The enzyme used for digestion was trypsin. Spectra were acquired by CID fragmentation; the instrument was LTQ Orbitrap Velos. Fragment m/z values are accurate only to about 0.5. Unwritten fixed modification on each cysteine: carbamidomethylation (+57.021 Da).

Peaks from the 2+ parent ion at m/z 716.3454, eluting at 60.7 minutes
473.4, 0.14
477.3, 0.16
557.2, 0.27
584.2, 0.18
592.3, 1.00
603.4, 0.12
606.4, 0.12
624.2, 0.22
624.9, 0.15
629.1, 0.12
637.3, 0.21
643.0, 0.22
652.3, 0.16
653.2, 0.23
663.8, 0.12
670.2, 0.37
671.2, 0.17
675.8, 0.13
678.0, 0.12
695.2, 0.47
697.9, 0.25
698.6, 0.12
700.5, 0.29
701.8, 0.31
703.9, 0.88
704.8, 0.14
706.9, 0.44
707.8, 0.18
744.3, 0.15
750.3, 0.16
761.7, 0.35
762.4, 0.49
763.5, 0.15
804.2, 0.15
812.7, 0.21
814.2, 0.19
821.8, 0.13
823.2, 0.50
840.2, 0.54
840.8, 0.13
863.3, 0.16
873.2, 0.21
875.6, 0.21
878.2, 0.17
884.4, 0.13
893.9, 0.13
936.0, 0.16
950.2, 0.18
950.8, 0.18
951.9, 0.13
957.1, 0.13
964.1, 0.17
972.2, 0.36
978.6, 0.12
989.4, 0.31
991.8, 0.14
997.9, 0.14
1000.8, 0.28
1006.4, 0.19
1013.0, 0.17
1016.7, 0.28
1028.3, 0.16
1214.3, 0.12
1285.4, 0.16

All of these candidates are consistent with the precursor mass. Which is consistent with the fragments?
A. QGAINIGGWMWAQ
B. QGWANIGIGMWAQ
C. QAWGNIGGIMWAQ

Candidate B. Compare the matched b and y ions: 3 for A, 10 for B and 8 for C.

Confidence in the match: fairly high, 95%
Ion assignments:
- 592.3: y5
- 840.2: b8
- 762.4: y7
- 706.9: parent-H2O++
- 670.2: b6
- 989.4: y9
- 557.2: b5
- 653.2: b6-NH3
- 875.6: y8
- 671.2: b6 iso1
- 1028.3: b10
- 1285.4: b12
- 652.3: b6-H2O
- 763.5: y7 iso1